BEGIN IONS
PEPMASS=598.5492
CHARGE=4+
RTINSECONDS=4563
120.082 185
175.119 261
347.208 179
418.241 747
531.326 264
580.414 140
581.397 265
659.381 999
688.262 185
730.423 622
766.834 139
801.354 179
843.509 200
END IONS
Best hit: DGHTYNINADTFAGAIAGALAATR
Confidence: probable, 90%
Chemical formula: C103H159N31O35; Monoisotopic mass: 2390.1615 Da; Error: +2.6 ppm; Intensity explained: 83%; Backbone bonds with an ion: 8 of 23; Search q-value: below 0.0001; Observed mass: 2390.168 Da; Residues whose order the peaks leave open: D1-I7, N8-A15, G18-A19, A22-T23
Ion assignments:
- Imm-F, 120.08
- y1, 175.12
- y3, 347.21
- y4, 418.24
- y5, 531.33
- y7, 659.38
- y8, 730.42
- b7, 801.35
- y9, 843.51

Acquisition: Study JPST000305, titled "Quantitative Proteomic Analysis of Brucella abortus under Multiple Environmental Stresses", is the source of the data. Biological source: Brucella abortus. The sample: strain: 104-M; material: cells. The proteins underwent trypsin digestion. Analysis was carried out on Q Exactive.